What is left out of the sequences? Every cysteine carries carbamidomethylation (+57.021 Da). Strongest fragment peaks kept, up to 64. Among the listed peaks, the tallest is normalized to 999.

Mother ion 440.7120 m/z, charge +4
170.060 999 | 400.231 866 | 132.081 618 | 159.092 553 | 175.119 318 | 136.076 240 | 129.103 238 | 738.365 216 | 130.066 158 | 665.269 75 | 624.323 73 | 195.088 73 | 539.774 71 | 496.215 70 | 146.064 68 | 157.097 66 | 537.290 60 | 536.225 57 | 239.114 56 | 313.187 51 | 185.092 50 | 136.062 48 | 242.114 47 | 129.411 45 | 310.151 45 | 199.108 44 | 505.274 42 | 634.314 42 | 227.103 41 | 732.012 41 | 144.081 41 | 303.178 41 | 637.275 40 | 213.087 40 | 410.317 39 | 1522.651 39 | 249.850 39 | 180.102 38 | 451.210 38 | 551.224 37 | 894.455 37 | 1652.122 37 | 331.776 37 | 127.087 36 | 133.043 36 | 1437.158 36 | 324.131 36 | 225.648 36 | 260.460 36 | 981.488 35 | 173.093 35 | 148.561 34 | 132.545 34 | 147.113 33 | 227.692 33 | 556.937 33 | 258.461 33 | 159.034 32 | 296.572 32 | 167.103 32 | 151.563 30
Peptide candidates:
- WATHGEPSGVNSHPQR (almost certain)
Mass error: +0.2 ppm
Explained intensity: 37%
Bond coverage: 9 of 15
Residues whose order the peaks leave open: W1-E6, G9-V10
Labelled peaks:
170.060 999 n/a | 400.231 866 y3 | 132.081 618 n/a | 159.092 553 Imm-W | 175.119 318 y1 | 136.076 240 n/a | 129.103 238 n/a | 738.365 216 y6 | 130.066 158 n/a | 665.269 75 n/a | 624.323 73 y5 | 195.088 73 n/a | 539.774 71 y10²⁺ | 496.215 70 n/a | 146.064 68 n/a | 157.097 66 n/a | 537.290 60 y4 | 536.225 57 n/a | 239.114 56 n/a | 313.187 51 n/a | 185.092 50 n/a | 136.062 48 n/a | 242.114 47 int PSG | 129.411 45 n/a | 310.151 45 int ATH | 199.108 44 n/a | 505.274 42 n/a | 634.314 42 n/a | 227.103 41 n/a | 732.012 41 n/a | 144.081 41 n/a | 303.178 41 y2 | 637.275 40 n/a | 213.087 40 n/a | 410.317 39 n/a | 1522.651 39 n/a | 249.850 39 n/a | 180.102 38 n/a | 451.210 38 n/a | 551.224 37 n/a | 894.455 37 y8 | 1652.122 37 n/a | 331.776 37 n/a | 127.087 36 n/a | 133.043 36 n/a | 1437.158 36 n/a | 324.131 36 int HGE | 225.648 36 n/a | 260.460 36 n/a | 981.488 35 y9 | 173.093 35 n/a | 148.561 34 n/a | 132.545 34 n/a | 147.113 33 n/a | 227.692 33 n/a | 556.937 33 n/a | 258.461 33 n/a | 159.034 32 n/a | 296.572 32 n/a | 167.103 32 n/a | 151.563 30 n/a

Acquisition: Digestion enzyme: trypsin. Analysis was carried out on Q Exactive.